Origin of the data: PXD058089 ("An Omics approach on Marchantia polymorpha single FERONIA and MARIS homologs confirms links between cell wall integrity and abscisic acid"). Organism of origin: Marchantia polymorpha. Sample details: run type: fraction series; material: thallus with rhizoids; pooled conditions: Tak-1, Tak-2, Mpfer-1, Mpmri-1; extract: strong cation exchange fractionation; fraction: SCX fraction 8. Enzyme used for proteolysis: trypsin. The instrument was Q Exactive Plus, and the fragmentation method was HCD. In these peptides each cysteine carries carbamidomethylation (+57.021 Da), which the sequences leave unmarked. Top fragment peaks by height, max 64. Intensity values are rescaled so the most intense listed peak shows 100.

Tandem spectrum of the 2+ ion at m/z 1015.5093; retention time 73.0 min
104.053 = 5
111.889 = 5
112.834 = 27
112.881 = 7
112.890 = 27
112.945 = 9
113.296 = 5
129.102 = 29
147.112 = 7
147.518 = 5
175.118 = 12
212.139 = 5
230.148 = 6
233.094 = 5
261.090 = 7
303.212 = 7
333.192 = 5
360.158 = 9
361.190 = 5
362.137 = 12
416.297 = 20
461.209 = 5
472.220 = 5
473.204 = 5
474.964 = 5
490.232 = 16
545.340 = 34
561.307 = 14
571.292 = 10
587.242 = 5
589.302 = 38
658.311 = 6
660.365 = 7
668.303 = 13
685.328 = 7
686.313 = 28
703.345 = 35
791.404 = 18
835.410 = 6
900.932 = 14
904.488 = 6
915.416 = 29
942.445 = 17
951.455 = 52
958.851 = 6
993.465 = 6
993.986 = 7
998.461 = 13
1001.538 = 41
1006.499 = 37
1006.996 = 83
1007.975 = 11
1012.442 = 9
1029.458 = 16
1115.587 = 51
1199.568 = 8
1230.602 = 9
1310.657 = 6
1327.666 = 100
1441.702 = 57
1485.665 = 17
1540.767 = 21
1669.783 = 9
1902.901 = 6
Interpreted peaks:
147.112  y(1)
303.212  y(2)
416.297  y(3)
545.340  y(4)
660.365  y(5)
791.404  y(6)
904.488  y(7)
1001.538  y(8)
1115.587  y(9)
1230.602  y(10)
1327.666  y(11)
1441.702  y(12)
1540.767  y(13)
835.410  y(14)++
900.932  y(15)++
951.455  y(16)++
230.148  b(2)
361.190  b(3)
490.232  b(4)
589.302  b(5)
703.345  b(6)
915.416  b(8)
1029.458  b(9)
1485.665  b(13)
942.445  b(16)++
129.102  y(1)-H2O
1310.657  y(11)-NH3
212.139  b(2)-H2O
472.220  b(4)-H2O
473.204  b(4)-NH3
571.292  b(5)-H2O
685.328  b(6)-H2O
686.313  b(6)-NH3
1012.442  b(9)-NH3
333.192  a(3)
561.307  a(5)
1006.499  parent-H2O++
1006.996  parent-NH3++
233.094  int TM
261.090  int ME
360.158  int MEV
362.137  int TME
668.303  int PDNPIM
104.053  immonium M
Suggested sequence: KTMEVNPDNPIMDELRK (confidence 0.99)
Chemical formula: C85H144N24O29S2
Calculated mass: 2028.9972 Da
Share of listed intensity explained: 83%
Bonds covered: 16 of 16
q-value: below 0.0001
Species: Marchantia polymorpha
Measured neutral mass: 2029.004 Da
Residues whose order the peaks leave open: none